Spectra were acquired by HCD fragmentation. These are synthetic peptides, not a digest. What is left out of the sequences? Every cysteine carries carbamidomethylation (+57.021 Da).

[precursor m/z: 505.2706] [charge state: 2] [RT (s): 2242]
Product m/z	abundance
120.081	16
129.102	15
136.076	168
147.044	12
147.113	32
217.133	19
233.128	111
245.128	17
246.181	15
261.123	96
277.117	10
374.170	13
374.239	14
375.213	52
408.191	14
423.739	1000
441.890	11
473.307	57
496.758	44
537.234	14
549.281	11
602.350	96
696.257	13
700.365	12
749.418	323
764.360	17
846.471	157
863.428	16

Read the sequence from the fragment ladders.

A precursor at m/z 505.2706 with charge 2+ means a neutral mass of 1008.527 Da.

y-ion ladder, read starting at the C-terminus, from H2O plus a proton (19.018):
y1 147.113: +128.095 = K
y2 246.181: +99.068 = V
y3 374.239: +128.058 = Q
y4 473.307: +99.068 = V
y5 602.350: +129.043 = E
y6 749.418: +147.068 = F
y7 846.471: +97.053 = P
Gap from the last y ion to MH+: 163.06 = Y

Here is the b series, read from the N-terminus and starting from a proton (1.007):
b2 261.123: +260.116 = a mass that would fit L/I + M(+15.99), or P + Y
b3 408.191: +147.068 = F
b4 537.234: +129.043 = E
b6 764.360: +227.126 = a mass that would fit A + R, or L/I + N, or Q + V
b7 863.428: +99.068 = V
MH+ - H2O - last b ion: 128.10 = K

The spectrum matches YPFEVQVK, whose calculated mass is 1008.528 Da.

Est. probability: 99%
Peaks accounted for: 423.739 is y7++ | 749.418 is y6 | 136.076 is imm(Y) | 846.471 is y7 | 233.128 is a2 | 602.350 is y5 | 261.123 is b2 | 473.307 is y4 | 375.213 is y6++ | 496.758 is precursor-NH3++ | 147.113 is y1 | 217.133 is int. PF-CO | 764.360 is b6 | 245.128 is int. PF | 863.428 is b7 | 120.081 is imm(F) | 129.102 is y1-H2O | 246.181 is y2 | 408.191 is b3 | 374.239 is y3 | 537.234 is b4 | 374.170 is int. PFE | 700.365 is int. PFEVQV | 277.117 is int. FE